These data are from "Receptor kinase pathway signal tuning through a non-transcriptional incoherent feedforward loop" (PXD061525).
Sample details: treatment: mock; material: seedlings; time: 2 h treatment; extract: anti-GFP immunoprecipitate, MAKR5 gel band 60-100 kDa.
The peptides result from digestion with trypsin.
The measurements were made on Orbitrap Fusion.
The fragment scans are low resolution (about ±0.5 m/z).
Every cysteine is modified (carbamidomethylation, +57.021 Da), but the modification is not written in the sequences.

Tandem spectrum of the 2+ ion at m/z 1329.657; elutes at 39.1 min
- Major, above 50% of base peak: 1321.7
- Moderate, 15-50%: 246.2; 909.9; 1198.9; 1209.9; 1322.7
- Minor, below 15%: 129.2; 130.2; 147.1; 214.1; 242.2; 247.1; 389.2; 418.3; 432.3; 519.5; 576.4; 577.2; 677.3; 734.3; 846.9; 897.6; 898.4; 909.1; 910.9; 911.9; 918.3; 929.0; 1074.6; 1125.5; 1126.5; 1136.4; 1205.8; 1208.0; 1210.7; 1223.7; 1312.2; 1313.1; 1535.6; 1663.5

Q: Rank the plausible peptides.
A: {"QIFSEFSGGIRPVDEVGYTGTGDVK": "firm"}

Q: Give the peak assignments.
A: {"y1": 147.1, "y2": 246.2, "y4": 418.3, "y5": 519.5, "y6": 576.4, "y7": 677.3, "y9": 897.6, "y11": 1125.5, "b2": 242.2, "b3": 389.2, "b17^2": 909.9, "y1-H2O": 129.2, "b6-H2O": 734.3, "b11-NH3": 1205.8, "a2": 214.1, "y11 M+1": 1126.5}